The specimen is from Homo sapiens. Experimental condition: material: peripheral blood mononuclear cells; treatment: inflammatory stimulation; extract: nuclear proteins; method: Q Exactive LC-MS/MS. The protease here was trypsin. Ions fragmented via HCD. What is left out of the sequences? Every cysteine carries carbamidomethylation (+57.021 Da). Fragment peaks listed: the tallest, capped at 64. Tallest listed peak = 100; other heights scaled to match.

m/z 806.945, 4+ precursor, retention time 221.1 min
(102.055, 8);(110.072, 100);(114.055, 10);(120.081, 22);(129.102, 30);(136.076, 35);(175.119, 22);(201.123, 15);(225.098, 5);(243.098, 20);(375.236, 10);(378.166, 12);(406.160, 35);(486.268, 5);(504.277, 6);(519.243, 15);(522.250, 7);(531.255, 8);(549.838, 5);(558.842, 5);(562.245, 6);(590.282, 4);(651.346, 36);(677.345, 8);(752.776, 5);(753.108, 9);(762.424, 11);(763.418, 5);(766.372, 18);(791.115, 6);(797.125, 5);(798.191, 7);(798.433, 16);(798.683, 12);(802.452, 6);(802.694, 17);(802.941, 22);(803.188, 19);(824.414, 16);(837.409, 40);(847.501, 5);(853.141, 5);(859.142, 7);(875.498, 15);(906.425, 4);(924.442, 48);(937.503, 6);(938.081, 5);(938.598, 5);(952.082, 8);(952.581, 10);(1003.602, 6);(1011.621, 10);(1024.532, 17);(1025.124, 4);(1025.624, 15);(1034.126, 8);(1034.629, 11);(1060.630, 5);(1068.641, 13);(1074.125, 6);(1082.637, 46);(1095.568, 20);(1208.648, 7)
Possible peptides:
#1 DITRYLIKLLLLRGYAFNHSADFETVR 99%
Elemental formula: C149H234N40O40
Bonds covered: 15 of 26
Protein's organism: Homo sapiens
Neutral mass: 3223.751 Da
Order not shown by the fragments: D1-R4, Y5-L6, L10-A16, T25-V26
Interpreted peaks:
(102.055, 8) "imm(E)";(110.072, 100) "imm(H)";(114.055, 10) "unassigned";(120.081, 22) "imm(F)";(129.102, 30) "unassigned";(136.076, 35) "imm(Y)";(175.119, 22) "y1";(201.123, 15) "a2";(225.098, 5) "internal HS";(243.098, 20) "unassigned";(375.236, 10) "y3";(378.166, 12) "internal FET";(406.160, 35) "unassigned";(486.268, 5) "b4";(504.277, 6) "y4";(519.243, 15) "unassigned";(522.250, 7) "y9-H2O 2+";(531.255, 8) "y9 2+";(549.838, 5) "b9-H2O 2+";(558.842, 5) "b9 2+";(562.245, 6) "unassigned";(590.282, 4) "unassigned";(651.346, 36) "y5";(677.345, 8) "unassigned";(752.776, 5) "unassigned";(753.108, 9) "unassigned";(762.424, 11) "b6";(763.418, 5) "unassigned";(766.372, 18) "y6";(791.115, 6) "unassigned";(797.125, 5) "unassigned";(798.191, 7) "unassigned";(798.433, 16) "unassigned";(798.683, 12) "unassigned";(802.452, 6) "unassigned";(802.694, 17) "precursor-NH3 4+";(802.941, 22) "precursor-NH3 4+ 13C";(803.188, 19) "precursor-NH3 4+ 13C2";(824.414, 16) "unassigned";(837.409, 40) "y7";(847.501, 5) "a7";(853.141, 5) "unassigned";(859.142, 7) "unassigned";(875.498, 15) "b7";(906.425, 4) "y8-H2O";(924.442, 48) "y8";(937.503, 6) "unassigned";(938.081, 5) "unassigned";(938.598, 5) "unassigned";(952.082, 8) "b16 2+";(952.581, 10) "b16 2+ 13C";(1003.602, 6) "b8";(1011.621, 10) "unassigned";(1024.532, 17) "unassigned";(1025.124, 4) "unassigned";(1025.624, 15) "b17 2+";(1034.126, 8) "unassigned";(1034.629, 11) "unassigned";(1060.630, 5) "unassigned";(1068.641, 13) "unassigned";(1074.125, 6) "b18-NH3 2+";(1082.637, 46) "b18 2+";(1095.568, 20) "unassigned";(1208.648, 7) "unassigned"